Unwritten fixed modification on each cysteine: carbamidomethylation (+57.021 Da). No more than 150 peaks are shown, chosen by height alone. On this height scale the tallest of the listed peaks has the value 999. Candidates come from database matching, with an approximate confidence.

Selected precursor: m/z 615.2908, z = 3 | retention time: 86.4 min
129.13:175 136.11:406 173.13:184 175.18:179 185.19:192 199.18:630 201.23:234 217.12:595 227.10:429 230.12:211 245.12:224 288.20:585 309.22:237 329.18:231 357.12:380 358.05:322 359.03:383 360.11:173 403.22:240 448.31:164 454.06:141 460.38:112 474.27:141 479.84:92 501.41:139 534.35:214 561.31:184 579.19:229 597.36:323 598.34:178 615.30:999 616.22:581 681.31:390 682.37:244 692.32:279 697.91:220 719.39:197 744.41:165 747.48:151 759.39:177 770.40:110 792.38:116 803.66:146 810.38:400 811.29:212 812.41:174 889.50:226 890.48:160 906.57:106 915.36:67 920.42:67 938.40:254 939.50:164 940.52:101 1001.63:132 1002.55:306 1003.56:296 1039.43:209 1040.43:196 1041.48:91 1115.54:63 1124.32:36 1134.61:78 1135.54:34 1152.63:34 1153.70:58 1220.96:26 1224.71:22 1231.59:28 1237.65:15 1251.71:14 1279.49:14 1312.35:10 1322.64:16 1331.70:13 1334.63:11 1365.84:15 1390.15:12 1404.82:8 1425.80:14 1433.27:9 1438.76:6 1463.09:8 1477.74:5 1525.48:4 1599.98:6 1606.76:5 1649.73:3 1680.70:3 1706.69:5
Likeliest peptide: MISSSDAITQEFMDLR
Probability correct: 99%
Modified residues: none
Elemental formula: C77H126N20O28S2
Bonds covered: 11 of 15
From protein: Microtubule-actin cross-linking factor 1, isoforms 1/2/3/4 (Macf1, Q9QXZ0)
Protein's organism: Mus musculus
Precursor neutral mass: 1842.851 Da
Residues the ladder does not order: M1-I2, S5-A7
Peak annotations: y1 = 175.18 | a2 = 217.12 | b2-18 = 227.10 | b2 = 245.12 | y2 = 288.20 | y3 = 403.22 | b9^2 = 454.06 | y4 = 534.35 | y5 = 681.31 | b7 = 692.32 | y6-18 = 792.38 | y6 = 810.38 | y6+i = 811.29 | y7-18 = 920.42 | y7 = 938.40 | y7+i = 939.50 | y8 = 1039.43 | y9 = 1152.63 | y12 = 1425.80

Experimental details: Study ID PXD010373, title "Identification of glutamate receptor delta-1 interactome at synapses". The sample comes from Mus musculus. The protein sample was treated with trypsin for digestion. Instrument used: Orbitrap Fusion Lumos. Fragmentation used: HCD. Fragment masses are of low resolution, good to about 0.5 m/z.